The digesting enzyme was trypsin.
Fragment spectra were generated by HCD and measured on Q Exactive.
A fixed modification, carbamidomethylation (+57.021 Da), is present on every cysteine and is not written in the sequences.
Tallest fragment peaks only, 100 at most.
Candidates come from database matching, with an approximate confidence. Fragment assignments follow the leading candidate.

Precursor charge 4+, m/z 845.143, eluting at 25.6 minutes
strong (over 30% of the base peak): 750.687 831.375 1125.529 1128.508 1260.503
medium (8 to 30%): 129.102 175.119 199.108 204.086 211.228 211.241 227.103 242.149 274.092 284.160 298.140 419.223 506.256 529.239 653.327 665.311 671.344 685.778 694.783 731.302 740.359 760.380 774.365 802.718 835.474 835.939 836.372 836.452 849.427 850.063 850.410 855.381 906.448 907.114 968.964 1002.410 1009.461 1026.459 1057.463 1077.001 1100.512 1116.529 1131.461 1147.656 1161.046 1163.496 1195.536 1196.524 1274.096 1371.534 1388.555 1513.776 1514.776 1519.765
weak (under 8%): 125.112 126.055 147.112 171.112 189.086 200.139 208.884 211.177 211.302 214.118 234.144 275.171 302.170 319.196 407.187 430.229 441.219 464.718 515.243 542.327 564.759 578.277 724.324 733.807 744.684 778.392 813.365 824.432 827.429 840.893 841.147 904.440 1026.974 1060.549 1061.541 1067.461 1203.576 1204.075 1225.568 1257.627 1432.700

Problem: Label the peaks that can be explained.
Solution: 175.119 -> y1 +R; 441.219 -> y3 +HE; 578.277 -> y4 +H; 665.311 -> y5 +S; 778.392 -> y6 +L; 849.427 -> y7 +A; 1009.461 -> y8 +C; 1195.536 -> y9 +W; 1519.765 -> y12 +PVK; 760.380 -> y12++; 824.432 -> y13++ +K; 904.440 -> y14++ +C; 968.964 -> y15++ +E; 1077.001 -> y17++ +TD; 1125.529 -> y18++ +P; 750.687 -> y18+++; 1161.046 -> y19++ +A; 774.365 -> y19+++; 1274.096 -> y21++ +PE; 671.344 -> b6; 831.375 -> b7 +C; 464.718 -> b8++ +P; 1057.463 -> b9 +E; 529.239 -> b9++; 1128.508 -> b10 +A; 564.759 -> b10++; 1225.568 -> b11 +P; 1116.529 -> y18-H2O++; 813.365 -> b7-H2O; 407.187 -> b7-H2O++; 200.139 -> a2; 1100.512 -> a10; 840.893 -> precursor-NH3++++; 171.112 -> internal PT-CO; 199.108 -> internal PT; 227.103 -> internal PE; 298.140 -> internal PEA; 731.302 -> internal PTDECK; 841.147 -> precursor-NH3++++ iso1

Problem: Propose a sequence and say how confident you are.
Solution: NLREGTCPEAPTDECKPVKWCALSHHER (99%)

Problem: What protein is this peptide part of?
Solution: Serotransferrin (TF, P02787), residues 344 to 371.